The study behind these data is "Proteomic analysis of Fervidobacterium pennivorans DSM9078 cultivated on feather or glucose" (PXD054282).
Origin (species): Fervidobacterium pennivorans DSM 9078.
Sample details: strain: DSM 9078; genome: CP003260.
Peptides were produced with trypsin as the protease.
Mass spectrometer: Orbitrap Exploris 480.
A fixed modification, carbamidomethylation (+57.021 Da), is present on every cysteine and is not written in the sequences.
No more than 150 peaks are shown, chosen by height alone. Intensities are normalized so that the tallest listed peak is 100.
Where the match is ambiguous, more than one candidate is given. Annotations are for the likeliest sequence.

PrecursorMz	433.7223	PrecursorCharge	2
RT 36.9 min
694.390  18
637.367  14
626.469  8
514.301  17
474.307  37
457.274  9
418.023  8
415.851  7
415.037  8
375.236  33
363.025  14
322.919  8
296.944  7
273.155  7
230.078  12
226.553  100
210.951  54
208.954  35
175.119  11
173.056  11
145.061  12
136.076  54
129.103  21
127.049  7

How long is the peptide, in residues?
Number of residues: 8.

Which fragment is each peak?
  175.119 y1 +R
  375.236 y3 +SL
  474.307 y4 +V
  637.367 y5 +Y
  694.390 y6 +G
  173.056 b2 +DG
  230.078 b3 +G
  457.274 y4-NH3
  145.061 a2
  136.076 imm Y

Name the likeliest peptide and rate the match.
DGGYVSLR
Confidence in the match: almost certain

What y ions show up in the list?
y1, y3, y4, y5 and y6.